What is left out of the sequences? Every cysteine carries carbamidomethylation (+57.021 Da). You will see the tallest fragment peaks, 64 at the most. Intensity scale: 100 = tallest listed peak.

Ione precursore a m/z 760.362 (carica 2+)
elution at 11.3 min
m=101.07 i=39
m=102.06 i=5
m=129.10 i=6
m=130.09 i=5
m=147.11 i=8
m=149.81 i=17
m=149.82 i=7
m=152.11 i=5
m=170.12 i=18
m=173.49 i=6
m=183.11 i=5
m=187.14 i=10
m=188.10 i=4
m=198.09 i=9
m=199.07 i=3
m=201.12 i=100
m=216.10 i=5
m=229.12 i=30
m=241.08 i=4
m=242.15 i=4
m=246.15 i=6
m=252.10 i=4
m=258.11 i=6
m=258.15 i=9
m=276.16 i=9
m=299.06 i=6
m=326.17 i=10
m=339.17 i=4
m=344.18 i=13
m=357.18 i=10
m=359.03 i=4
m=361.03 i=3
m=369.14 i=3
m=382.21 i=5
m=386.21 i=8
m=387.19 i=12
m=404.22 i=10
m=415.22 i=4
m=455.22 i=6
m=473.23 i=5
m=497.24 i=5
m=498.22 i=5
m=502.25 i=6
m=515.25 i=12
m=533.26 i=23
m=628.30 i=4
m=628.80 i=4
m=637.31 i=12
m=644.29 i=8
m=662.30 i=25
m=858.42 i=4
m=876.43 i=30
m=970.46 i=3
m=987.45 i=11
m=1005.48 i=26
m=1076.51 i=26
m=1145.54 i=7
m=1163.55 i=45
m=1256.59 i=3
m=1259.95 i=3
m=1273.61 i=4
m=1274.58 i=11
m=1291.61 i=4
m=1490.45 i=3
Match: DLQSAEK[+86.0368]EEQEK
Estimated confidence: 90%
Chemical formula: C62H102N16O28; Matched intensity: 80%; Cleavages seen: 10 of 11; Order not shown by the fragments: D1-L2
Annotation:
immonium Q	101.07
immonium E	102.06
y1-H2O	129.10
y1-NH3	130.09
y1	147.11
internal QS-CO	188.10
internal QS-H2O	198.09
a2	201.12
internal QS	216.10
b2	229.12
internal LQ	242.15
internal EQ	258.11
y2-H2O	258.15
y2	276.16
internal EK[+86.0368]-H2O	326.17
b3-H2O	339.17
internal EK[+86.0368]	344.18
b3	357.18
y3-H2O	386.21
y3-NH3	387.19
y3	404.22
internal AEK[+86.0368]	415.22
internal EK[+86.0368]E-H2O	455.22
internal EK[+86.0368]E	473.23
b5-H2O	497.24
b5-NH3	498.22
internal SAEK[+86.0368]	502.25
b5	515.25
y4	533.26
y10-H2O^2	637.31
b6	644.29
y5	662.30
b7	858.42
y6	876.43
y7	1005.48
y8	1076.51
y9-H2O	1145.54
y9	1163.55
y10-NH3	1274.58
y10	1291.61

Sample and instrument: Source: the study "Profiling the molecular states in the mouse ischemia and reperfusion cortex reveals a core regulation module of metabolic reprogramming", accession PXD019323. organism=Mus musculus. Proteolytic enzyme: trypsin. How were the spectra acquired? On Q Exactive Plus, using HCD.